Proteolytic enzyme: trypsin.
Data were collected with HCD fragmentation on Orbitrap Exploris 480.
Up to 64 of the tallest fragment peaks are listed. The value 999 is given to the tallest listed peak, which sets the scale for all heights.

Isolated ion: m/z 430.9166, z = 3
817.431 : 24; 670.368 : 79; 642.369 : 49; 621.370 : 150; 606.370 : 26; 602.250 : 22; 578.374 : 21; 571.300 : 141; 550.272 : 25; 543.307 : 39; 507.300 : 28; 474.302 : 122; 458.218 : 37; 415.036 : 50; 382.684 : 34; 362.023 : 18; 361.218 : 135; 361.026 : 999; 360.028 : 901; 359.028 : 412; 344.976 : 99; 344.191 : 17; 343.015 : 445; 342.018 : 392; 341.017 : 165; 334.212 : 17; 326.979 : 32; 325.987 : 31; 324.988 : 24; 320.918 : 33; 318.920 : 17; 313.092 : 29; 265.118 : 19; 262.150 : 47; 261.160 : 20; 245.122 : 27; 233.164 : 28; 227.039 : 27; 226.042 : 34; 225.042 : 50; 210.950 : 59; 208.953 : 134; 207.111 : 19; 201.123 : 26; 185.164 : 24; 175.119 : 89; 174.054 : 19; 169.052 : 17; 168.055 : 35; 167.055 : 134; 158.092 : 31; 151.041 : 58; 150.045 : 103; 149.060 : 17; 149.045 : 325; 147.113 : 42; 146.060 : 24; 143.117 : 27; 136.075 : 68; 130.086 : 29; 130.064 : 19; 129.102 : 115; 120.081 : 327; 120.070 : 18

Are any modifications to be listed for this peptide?
Yes, this peptide carries oxidation on M1.

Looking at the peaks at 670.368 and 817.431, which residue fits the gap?
For a gap of 147.063, the match is phenylalanine (F), with residue mass 147.068.

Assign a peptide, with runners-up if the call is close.
M[Oxidation]RPGLVFLVSR (prob. 0.99)

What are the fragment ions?
immonium F at 120.081; y5 at 621.370; b5 at 571.300; y3 at 361.218; y4 at 474.302; y1 at 175.119; b6 at 670.368; a6 at 642.369; y2 at 262.150; a5 at 543.307; b4 at 458.218; y1-NH3 at 158.092; b5-CH4SO at 507.300; y2-NH3 at 245.122; b6-CH4SO at 606.370; b7 at 817.431; y3-NH3 at 344.191

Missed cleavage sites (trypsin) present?
Zero missed sites.

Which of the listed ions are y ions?
y1, y2, y3, y4 and y5.

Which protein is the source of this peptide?
Solanesyl diphosphate synthase 2, chloroplastic (SPS2, Q76FS5), residues 139 to 149 (other genes whose proteins hold it: 1).

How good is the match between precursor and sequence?
The expected m/z is 430.9165, making the error +0.1 ppm.